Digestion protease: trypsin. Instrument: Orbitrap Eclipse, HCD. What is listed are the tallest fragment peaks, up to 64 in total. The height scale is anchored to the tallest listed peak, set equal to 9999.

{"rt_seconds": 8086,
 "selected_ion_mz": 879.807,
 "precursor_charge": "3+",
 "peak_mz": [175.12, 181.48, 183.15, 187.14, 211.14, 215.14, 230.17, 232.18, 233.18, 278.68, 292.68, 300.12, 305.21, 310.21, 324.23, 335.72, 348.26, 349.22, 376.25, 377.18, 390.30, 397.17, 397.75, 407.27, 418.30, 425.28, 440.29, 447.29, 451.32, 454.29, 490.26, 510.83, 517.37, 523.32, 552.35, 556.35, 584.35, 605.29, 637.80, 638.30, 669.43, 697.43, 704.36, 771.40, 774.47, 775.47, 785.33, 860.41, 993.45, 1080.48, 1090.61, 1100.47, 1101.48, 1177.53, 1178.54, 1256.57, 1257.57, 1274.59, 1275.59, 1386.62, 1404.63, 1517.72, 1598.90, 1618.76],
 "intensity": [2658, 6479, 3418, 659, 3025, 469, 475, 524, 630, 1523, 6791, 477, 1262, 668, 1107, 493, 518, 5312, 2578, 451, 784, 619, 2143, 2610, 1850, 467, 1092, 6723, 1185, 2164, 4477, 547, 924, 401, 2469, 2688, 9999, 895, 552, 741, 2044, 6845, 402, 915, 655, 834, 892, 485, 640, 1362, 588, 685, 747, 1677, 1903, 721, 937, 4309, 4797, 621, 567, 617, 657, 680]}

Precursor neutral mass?
The expression (m/z − 1.00728) × 3 evaluates to 2636.399 Da.

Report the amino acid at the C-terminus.
Arginine, written R.

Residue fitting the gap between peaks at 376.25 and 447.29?
The gap is 71.04, which matches alanine (A), residue mass 71.04.

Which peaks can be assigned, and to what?
| m/z | ion |
|---|---|
| 175.12 | y(1) +R |
| 377.18 | y(3) +SD |
| 490.26 | y(4) +L |
| 605.29 | y(5) +D |
| 704.36 | y(6) +V |
| 993.45 | y(9) +DSS |
| 1080.48 | y(10) +S |
| 1177.53 | y(11) +P |
| 1274.59 | y(12) +P |
| 637.80 | y(12)++ |
| 376.25 | b(1) +(+304.21)-A |
| 447.29 | b(2) +A |
| 584.35 | b(3) +H |
| 292.68 | b(3)++ |
| 697.43 | b(4) +L |
| 349.22 | b(4)++ |
| 397.75 | b(5)++ +P |
| 454.29 | b(6)++ +L |
| 510.83 | b(7)++ +L |
| 860.41 | y(8)-H2O |
| 1256.57 | y(12)-H2O |
| 552.35 | b(8)-H2O++ |
| 348.26 | a(1) |
| 556.35 | a(3) |
| 669.43 | a(4) |
| 183.15 | LP-CO internal |
| 187.14 | LT-CO internal |
| 211.14 | LP internal |
| 215.14 | LT internal |
| 300.12 | PSD internal |
| 324.23 | LPL internal |
| 397.17 | PPSD internal |
| 425.28 | PLLT internal |
| 305.21 | cleaved tag |
| 638.30 | y(12)++ 13C |
| 1178.54 | y(11) 13C |
| 1257.57 | y(12)-H2O 13C |
| 1275.59 | y(12) 13C |

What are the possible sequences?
{"(+304.21)-AAHLPLLTIEPPSDSSVDLSDR": "very strong"}

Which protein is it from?
IQ motif and SEC7 domain-containing protein 2 (IQSEC2, Q5JU85, Homo sapiens), residues 588 to 609; the same sequence is also encoded elsewhere (other genes: 1).